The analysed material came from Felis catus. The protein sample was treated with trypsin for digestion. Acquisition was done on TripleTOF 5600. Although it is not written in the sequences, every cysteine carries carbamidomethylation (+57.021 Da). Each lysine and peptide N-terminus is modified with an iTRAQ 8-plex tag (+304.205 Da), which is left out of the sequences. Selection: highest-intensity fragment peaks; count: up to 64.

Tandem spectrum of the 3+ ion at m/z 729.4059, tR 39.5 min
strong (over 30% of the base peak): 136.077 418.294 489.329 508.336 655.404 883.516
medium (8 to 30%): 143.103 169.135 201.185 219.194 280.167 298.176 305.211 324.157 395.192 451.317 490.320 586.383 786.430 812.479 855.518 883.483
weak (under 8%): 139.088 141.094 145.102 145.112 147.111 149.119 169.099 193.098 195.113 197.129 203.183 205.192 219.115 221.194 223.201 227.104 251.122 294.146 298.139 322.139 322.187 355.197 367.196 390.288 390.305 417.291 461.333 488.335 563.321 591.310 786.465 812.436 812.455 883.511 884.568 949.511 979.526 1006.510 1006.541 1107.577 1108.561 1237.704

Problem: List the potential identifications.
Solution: IAPPEAPVTGYMFGK, 99%

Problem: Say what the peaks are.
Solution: 136.08 = imm(Y), 169.14 = int(PV-28), 195.11 = int(PP), 197.13 = int(PV), 298.14 = int(PEA), 298.18 = int(PVT), 305.21 = whole tag, 322.14 = int(TGY), 355.20 = int(PVTG), 390.31 = a1, 395.19 = int(APPE), 418.29 = b1, 451.32 = y1, 461.33 = a2, 489.33 = b2, 508.34 = y2, 586.38 = b3, 591.31 = int(PPEAPV), 655.40 = y3, 812.48 = b5, 855.52 = a6, 883.52 = b6, 949.51 = y5, 1006.54 = y6, 1107.58 = y7, 1237.70 = b10

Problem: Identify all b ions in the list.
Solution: b1, b2, b3, b5, b6 and b10.

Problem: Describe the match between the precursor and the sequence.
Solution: Against the calculated m/z of 729.4095, the error is -4.9 ppm.

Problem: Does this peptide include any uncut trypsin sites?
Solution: None were missed.